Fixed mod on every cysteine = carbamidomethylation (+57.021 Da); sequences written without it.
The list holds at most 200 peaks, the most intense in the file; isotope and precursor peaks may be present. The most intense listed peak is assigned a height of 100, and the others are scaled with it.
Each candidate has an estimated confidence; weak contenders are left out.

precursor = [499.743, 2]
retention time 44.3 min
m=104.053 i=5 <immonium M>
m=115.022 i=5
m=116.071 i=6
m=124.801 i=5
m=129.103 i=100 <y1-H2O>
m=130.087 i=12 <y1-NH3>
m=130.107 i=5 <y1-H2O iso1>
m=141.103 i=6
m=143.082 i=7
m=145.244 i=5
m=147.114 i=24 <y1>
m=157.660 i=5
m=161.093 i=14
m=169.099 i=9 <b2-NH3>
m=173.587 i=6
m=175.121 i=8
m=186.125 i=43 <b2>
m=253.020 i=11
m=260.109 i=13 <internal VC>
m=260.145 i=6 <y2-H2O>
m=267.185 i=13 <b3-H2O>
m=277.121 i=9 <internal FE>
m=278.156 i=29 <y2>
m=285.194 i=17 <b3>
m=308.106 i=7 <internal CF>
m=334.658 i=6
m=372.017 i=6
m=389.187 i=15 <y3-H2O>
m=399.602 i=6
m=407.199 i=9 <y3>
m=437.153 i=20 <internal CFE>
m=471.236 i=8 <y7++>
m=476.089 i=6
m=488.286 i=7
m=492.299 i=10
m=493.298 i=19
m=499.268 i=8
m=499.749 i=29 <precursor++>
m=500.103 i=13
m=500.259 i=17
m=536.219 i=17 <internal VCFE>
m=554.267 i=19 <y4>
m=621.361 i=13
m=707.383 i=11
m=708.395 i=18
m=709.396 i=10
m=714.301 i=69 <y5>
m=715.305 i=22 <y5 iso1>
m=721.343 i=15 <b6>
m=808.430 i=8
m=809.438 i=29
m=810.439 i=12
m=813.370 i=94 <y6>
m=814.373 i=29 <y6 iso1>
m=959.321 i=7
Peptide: GKVCFEMK - 99%
Molecular formula: C43H71N11O12S2; Monoisotopic mass: 997.4725 Da; Backbone bonds with an ion: 7 of 7; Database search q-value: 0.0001; Protein: Heterogeneous nuclear ribonucleoprotein U (HNRNPU, Q00839); Protein positions: 332-339; Protein's organism: Homo sapiens; Order not fixed by the main ion series: none

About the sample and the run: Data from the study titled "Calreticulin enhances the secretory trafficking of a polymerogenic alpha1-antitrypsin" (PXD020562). Sample species: Homo sapiens. Conditions of this sample: strain: Huh7.5; material: hepatoma cells; treatment: transfected with eYFP-ATZ; extract: GFP-Trap pull-down of eYFP-ATZ. Protease used: trypsin. These are HCD spectra.